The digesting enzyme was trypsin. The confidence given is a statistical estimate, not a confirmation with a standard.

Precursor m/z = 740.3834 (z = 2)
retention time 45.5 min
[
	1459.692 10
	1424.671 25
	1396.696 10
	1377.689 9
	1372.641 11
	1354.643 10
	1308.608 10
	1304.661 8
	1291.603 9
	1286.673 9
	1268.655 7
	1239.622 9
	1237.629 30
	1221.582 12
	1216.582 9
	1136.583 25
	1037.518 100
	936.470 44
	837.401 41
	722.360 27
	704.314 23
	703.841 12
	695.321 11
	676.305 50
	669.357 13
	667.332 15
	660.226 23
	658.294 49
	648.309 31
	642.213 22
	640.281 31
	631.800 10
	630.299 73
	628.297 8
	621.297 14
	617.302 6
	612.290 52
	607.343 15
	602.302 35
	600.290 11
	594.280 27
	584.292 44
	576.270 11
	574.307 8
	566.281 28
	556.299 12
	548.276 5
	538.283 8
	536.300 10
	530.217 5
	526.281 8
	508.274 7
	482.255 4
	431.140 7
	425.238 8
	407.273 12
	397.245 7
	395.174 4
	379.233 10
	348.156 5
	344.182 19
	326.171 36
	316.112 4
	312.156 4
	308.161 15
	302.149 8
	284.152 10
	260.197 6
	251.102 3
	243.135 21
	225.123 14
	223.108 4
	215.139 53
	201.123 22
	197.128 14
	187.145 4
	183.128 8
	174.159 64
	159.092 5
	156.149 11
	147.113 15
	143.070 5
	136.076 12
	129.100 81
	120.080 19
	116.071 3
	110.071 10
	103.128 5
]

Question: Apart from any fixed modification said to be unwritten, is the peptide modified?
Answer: None to report.

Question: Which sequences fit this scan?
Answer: ELTVTVDDAEFIK, almost certain, 99%

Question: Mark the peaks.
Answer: 120.080 imm F, 147.113 y1, 215.139 a2, 225.123 b2-H2O, 243.135 b2, 260.197 y2, 316.112 internal DAE, 326.171 b3-H2O, 344.182 b3, 348.156 internal AEF, 407.273 y3, 425.238 b4-H2O, 431.140 internal DDAE, 526.281 b5-H2O, 536.300 y4, 607.343 y5, 722.360 y6, 837.401 y7, 936.470 y8, 1037.518 y9, 1136.583 y10, 1237.629 y11

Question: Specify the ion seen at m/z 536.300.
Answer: The identity of the m/z 536.300 peak is y4: the last 4 residues (EFIK), charge 1+.

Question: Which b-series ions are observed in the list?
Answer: b2 and b3.

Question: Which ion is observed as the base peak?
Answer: Peak at m/z 1037.518, assigned y9: the last 9 residues (TVDDAEFIK), charge 1+.